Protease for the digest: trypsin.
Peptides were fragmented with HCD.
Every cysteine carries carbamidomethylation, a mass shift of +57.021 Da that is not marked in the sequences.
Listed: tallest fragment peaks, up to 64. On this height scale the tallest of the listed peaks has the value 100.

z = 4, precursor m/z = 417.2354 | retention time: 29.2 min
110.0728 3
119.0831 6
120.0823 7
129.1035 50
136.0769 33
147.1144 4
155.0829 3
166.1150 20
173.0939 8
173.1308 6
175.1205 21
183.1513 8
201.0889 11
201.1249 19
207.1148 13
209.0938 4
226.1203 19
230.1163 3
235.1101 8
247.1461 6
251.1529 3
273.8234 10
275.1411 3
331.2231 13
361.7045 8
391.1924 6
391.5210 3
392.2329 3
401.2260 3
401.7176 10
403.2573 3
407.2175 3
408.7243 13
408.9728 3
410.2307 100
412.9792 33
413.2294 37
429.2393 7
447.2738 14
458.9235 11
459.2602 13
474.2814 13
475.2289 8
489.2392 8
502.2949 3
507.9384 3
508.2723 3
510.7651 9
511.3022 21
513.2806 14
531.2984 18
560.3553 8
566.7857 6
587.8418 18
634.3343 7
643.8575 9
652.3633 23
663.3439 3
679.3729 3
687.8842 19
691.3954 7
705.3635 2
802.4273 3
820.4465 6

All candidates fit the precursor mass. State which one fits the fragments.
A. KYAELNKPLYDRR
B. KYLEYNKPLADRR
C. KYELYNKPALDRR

Candidate A, KYAELNKPLYDRR. Per candidate, the matched b and y ions number 14 for A, 6 for B and 6 for C.

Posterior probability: 0.99
Peak assignments:
y1 175.12
y2 331.22
y2^2 166.12
y5^2 361.70
y6^2 410.23
y6^3 273.82
y7^2 474.28
y8^2 531.30
y9^2 587.84
y9^3 392.23
y10^2 652.36
y11^2 687.88
y11^3 458.92
y12^3 513.28
y6-NH3 802.43
y6-H2O^2 401.23
y6-NH3^2 401.72
y10-NH3^2 643.86
y11-NH3^2 679.37
b2-NH3 275.14
precursor-NH3^4 412.98
internal AE-CO 173.09
internal AE 201.09
internal YA-CO 207.11
internal YA 235.11
internal PLYD 489.24
immonium Y 136.08
precursor-NH3^4 isotope 413.23
y11^3 isotope 459.26